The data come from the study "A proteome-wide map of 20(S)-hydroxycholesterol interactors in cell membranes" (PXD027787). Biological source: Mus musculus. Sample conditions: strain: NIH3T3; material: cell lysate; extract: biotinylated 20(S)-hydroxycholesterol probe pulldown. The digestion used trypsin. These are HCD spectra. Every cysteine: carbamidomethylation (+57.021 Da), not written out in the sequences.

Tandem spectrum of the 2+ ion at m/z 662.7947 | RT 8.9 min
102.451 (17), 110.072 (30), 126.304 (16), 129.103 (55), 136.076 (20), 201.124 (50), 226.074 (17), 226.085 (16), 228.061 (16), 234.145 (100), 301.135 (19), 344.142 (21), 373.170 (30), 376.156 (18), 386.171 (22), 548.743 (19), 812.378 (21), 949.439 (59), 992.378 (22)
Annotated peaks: 110.072 imm. H | 129.103 y1-H2O | 136.076 imm. Y | 201.124 a2 | 234.145 y2 | 376.156 b3 | 548.743 y9++ | 812.378 y7 | 949.439 y8 | 992.378 b8
Candidate peptides:
#1 DIM(+15.99)HDSNYVSK, probability 99%
Intensity explained: 70%
Bond coverage: 5 of 10
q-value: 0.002
Source protein: Platelet-derived growth factor receptor alpha (Pdgfra, P26618)
Residues: 842-852
Organism: Mus musculus